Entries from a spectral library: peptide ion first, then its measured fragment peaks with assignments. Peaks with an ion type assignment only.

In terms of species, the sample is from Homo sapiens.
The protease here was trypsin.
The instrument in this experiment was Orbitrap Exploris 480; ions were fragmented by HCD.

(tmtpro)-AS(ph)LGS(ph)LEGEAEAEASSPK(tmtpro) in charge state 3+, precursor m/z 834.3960
173.092|6 = EA-CO internal, 183.077|6 = EA-H2O internal, 187.072|7 = EG internal, 201.087|28 = EA internal, 258.109|7 = GEA internal, 272.124|10 = AEA internal, 274.690|8 = y2^2, 298.103|4 = EGE-H2O internal, 305.215|6 = intact tag, 312.119|5 = EAE-H2O internal
316.113|4 = EGE internal, 330.130|3 = EAE internal, 376.252|8 = b1, 387.151|4 = EGEA internal, 445.272|7 = b2-H3PO4, 451.320|23 = y1, 548.373|100 = y2, 558.358|12 = b3-H3PO4, 615.379|7 = b4-H3PO4, 635.405|20 = y3
713.354|7 = b4, 722.437|24 = y4, 782.377|19 = b5-H3PO4, 793.475|15 = y5, 895.460|16 = b6-H3PO4, 922.514|6 = y6, 993.556|4 = y7, 1024.505|17 = b7-H3PO4, 1081.525|4 = b8-H3PO4, 1122.475|7 = b7
1210.568|11 = b9-H3PO4, 1281.612|3 = b10-H3PO4
Posterior probability: 0.99